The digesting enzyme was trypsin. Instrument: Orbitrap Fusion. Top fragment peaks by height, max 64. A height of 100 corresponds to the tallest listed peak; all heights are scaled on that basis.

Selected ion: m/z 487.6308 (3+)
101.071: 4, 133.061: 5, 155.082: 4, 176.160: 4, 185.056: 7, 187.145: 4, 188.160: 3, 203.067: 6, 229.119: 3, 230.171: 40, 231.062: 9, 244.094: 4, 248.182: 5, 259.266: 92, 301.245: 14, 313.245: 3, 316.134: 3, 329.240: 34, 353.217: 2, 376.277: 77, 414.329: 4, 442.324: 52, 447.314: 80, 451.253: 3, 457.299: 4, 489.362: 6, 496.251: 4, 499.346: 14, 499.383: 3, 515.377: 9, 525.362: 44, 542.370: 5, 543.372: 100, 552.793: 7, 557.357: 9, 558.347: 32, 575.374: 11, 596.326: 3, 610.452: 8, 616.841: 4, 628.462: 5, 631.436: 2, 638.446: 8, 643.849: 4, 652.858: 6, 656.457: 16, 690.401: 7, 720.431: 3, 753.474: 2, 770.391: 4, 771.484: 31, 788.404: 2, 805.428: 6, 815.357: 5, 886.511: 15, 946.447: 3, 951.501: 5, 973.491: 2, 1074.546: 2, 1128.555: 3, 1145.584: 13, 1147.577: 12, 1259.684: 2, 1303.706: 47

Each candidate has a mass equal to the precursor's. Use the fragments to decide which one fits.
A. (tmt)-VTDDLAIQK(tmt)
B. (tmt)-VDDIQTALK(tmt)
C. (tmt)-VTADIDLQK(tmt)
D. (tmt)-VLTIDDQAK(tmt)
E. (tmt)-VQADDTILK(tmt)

The answer is D, (tmt)-VLTIDDQAK(tmt). How many b and y ions does each candidate match? 2 for A, 3 for B, 2 for C, 11 for D and 4 for E.

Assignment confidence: 99%
Ions assigned: b3 at 543.372; y2 at 447.314; y1 at 376.277; b2 at 442.324; b3-H2O at 525.362; whole tag at 230.171; b1 at 329.240; y3-NH3 at 558.347; b5 at 771.484; b4 at 656.457; b6 at 886.511; a1 at 301.245; y3 at 575.374; a3 at 515.377; internal DD at 231.062; b4-H2O at 638.446; y4 at 690.401; y5 at 805.428; internal DD-CO at 203.067; a4 at 628.462; a2 at 414.329; immonium Q at 101.071; internal DQ at 244.094; internal ID at 229.119; b5-H2O at 753.474; y5-NH3 at 788.404